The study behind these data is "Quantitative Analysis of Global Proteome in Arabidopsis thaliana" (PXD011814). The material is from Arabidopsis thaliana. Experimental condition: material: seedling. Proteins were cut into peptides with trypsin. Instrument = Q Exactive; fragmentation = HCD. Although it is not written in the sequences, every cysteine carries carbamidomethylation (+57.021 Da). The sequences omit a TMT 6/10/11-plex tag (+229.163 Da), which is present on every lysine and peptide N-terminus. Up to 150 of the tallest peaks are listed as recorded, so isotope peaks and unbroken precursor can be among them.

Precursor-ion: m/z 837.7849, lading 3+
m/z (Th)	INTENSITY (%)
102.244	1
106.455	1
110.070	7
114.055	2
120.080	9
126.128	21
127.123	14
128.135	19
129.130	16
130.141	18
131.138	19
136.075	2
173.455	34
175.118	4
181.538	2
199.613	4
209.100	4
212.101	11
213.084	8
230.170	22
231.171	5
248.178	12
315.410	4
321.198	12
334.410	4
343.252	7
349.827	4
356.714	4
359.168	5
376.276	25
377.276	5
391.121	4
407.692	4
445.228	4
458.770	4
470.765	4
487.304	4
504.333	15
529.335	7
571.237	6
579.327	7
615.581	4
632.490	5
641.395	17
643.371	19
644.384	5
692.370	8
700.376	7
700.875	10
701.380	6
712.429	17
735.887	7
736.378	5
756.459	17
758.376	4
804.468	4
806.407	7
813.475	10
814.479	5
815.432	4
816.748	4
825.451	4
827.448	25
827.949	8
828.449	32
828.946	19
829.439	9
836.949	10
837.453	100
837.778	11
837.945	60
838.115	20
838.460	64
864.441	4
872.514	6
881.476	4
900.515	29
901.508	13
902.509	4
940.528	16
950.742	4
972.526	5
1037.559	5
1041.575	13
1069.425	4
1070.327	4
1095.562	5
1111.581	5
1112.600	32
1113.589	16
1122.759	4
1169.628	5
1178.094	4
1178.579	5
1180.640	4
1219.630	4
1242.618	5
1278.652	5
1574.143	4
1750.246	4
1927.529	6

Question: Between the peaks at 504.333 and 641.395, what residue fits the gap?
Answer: The gap is 137.062, which matches histidine (H), residue mass 137.059.

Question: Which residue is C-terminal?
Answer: Lysine [K].

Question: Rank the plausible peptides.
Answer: IWNLGSPDPNFTLDAHQK (confidence 0.99)

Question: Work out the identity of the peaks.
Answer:
y1	376.28
y2	504.33
y3	641.40
y3++	321.20
y4	712.43
y4++	356.71
y5	827.45
y6	940.53
y6++	470.77
y7	1041.58
y10++	700.38
y12++	806.41
b1	343.25
b2	529.34
b3	643.37
b4	756.46
b5	813.48
b6	900.52
b8	1112.60
y2-NH3	487.30
b8-NH3	1095.56
a6	872.51
precursor+++	837.78
int AH	209.10
int PN	212.10
int PD	213.08
int PNF	359.17
imm(H)	110.07
imm(F)	120.08
cleaved tag	230.17
tag reporter	126.13
tag reporter	127.12
tag reporter	128.14
tag reporter	129.13
tag reporter	130.14
tag reporter	131.14
cleaved tag M+1	231.17
y1 M+1	377.28
y10++ M+1	700.88
y10++ M+2	701.38
b5 M+1	814.48
precursor+++ M+1	838.12

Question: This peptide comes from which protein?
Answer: Coatomer subunit beta'-2 (At1g52360, Q9C827), residues 169 to 186; number of other genes with the same peptide: 6.